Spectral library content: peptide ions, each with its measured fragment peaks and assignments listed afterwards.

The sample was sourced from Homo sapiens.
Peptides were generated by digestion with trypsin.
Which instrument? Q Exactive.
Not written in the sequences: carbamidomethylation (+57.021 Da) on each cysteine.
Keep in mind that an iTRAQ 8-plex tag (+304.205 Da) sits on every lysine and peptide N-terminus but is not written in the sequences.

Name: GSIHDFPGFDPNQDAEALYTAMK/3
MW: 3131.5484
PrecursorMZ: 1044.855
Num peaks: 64
110.0716 544 imm(H)
136.0756 277 imm(Y)
138.0552 327
139.0863 151
141.0932 319
141.1024 125
143.1005 466
145.1002 404
145.1099 157
147.1091 344
149.1163 167
155.0815 156
157.0972 74
159.0915 207
159.1040 118
160.0875 213
161.1104 124
162.0947 279
163.0977 392
163.1113 218
168.0653 110
175.1186 200
201.1833 999
203.1840 398
205.1904 294
212.1031 260
219.1926 553
221.1945 274
227.1030 70
284.1245 130
302.1508 128 int. FPG
305.2087 324 whole tag
323.2203 155
340.1608 195 int. PNQ
362.2289 124 b1
404.2783 160
407.7201 358 b5(2+)
417.1780 406 int. DFPG
420.2396 273
431.2524 71 b2-18
449.2614 214 b2
451.3145 811 y1
455.1886 262 int. DPNQ
481.2577 117 b6(2+)
532.3366 123
534.3538 116 a3
544.3361 110 b3-18
562.3492 231 b3
582.3544 372 y2
653.3927 252 y3
689.3392 155 b10(2+)
689.8391 164 b10(2+) iso1
699.4058 176 b4
754.4410 442 y4
814.4329 827 b5
871.3589 94
917.5085 325 y5
918.4979 176
933.5008 189 a6
941.5091 210
961.4991 640 b6
1016.4791 71 b16(2+)
1030.5748 126 y6
1377.6705 303 b10
Conf.: very high

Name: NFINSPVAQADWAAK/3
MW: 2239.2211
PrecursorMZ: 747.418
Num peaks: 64
101.0713 235 imm(Q)
130.0651 200
132.0810 177
136.0757 349
139.0866 208
141.0931 285
143.1001 281
145.1002 239
145.1097 154
147.1092 335
149.1164 149
157.0971 127
159.0917 937 imm(W)
163.0978 175
169.1335 435
175.1189 382
183.0764 169
197.1284 282
200.1029 457
201.1831 744
203.1835 453
205.1903 262
219.1932 527
221.1941 340
223.2006 177
226.1188 139
253.0793 134
255.0859 250
268.1650 150 int. PVA
282.1084 126
297.1195 136
300.1194 168
305.2086 280 whole tag
419.2519 557 b1
420.2362 501
431.7382 489
433.2690 198
434.2493 188
440.7433 313
451.3146 850 y1
522.3518 999 y2
533.3207 393
538.3262 271 a2
557.3760 123
561.2985 213
566.3205 878 b2
593.3893 695 y3
632.3900 409
660.3660 154
664.3543 208
679.4047 600 b3
682.3660 197
731.4048 255
779.4636 295 y4
793.4471 439 b4
841.5278 191
862.4689 441 b5-18
880.4786 603 b5
894.4953 203 y5
931.5175 138
1066.6396 205
1076.5977 277 b7
1143.5983 148
1147.6388 147 b8
Conf.: high

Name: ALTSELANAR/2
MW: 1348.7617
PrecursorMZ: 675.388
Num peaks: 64
102.0552 77 imm(E)
112.0874 120 imm(R-17)
136.0755 93
139.0866 139
141.0931 257
141.1025 84
143.1001 286
145.1001 243
145.1096 187
147.1090 275
149.1165 119
158.0924 238 y1-17
159.1036 114
160.0875 116
161.1106 110
162.0943 107
163.0977 127
163.1086 130
175.1189 883 y1
201.1832 870
203.1835 384
205.1904 272
219.1933 362
221.1938 119
223.2004 94
229.1292 79 y2-17
259.0921 77
272.1715 136
286.1507 81
304.2264 225
305.2083 271
343.1722 110 y3-17
348.2528 114 a1
376.2464 764 b1
418.2934 290
431.2313 81 y4
451.3161 150
489.3311 147 b2
544.3199 266 y5
546.3576 95
547.3011 202
590.3785 84 b3
689.3668 83
760.3923 166 y7
804.4360 168
805.3821 123
806.4545 142 b5
861.4415 286 y8
915.4394 88
916.4358 134
933.4443 227
935.4801 127
974.5256 372 y9
1045.5629 999
1046.5425 970
1131.5872 114
1132.5587 117
1201.6420 81
1203.6410 90
1204.6542 97
1205.6312 98
1206.6603 125
1208.6407 135
1209.6653 111
Conf.: very high

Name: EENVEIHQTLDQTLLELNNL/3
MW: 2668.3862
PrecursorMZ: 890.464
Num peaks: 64
102.0556 244 imm(E)
110.0716 689 imm(H)
133.0861 142
136.0758 251
141.0933 170
143.0999 241
145.1003 167
147.1089 228
175.1194 213
183.1137 132
197.1286 130
201.1239 193
201.1830 564
203.1841 207
205.1906 159
213.0872 281
215.1397 176
219.1926 335
225.1242 138
228.1348 169 y2-18
229.1184 252 y2-17
230.2477 291
243.1348 219
255.0860 352
259.0942 218
262.1190 155
274.2742 442
284.1240 183
305.2102 273 whole tag
318.3003 999
343.1613 285 y3-17
418.2938 182
434.2527 165 b1
451.3155 556
548.3677 465
578.3000 193 b7(2+)
618.4106 193
619.3289 260
642.3295 277 b8(2+)
667.3867 160
677.3386 167 b3
683.8458 198 b9-18(2+)
692.8511 252 b9(2+)
732.4115 374
740.3885 146 b10-18(2+)
749.4008 135 b10(2+)
766.4126 150
798.3990 164 b11-17(2+)
806.9090 403 b11(2+)
815.4230 179
845.4971 181
870.9384 287 b12(2+)
903.9459 168
905.4470 311 b5
912.4546 606 b13-18(2+)
921.4620 169 b13(2+)
960.5233 348
978.5053 140
1008.5098 364
1018.5334 385 b6
1107.5793 136
1155.5890 133 b7
1176.6075 216
1181.6953 200
Conf.: very high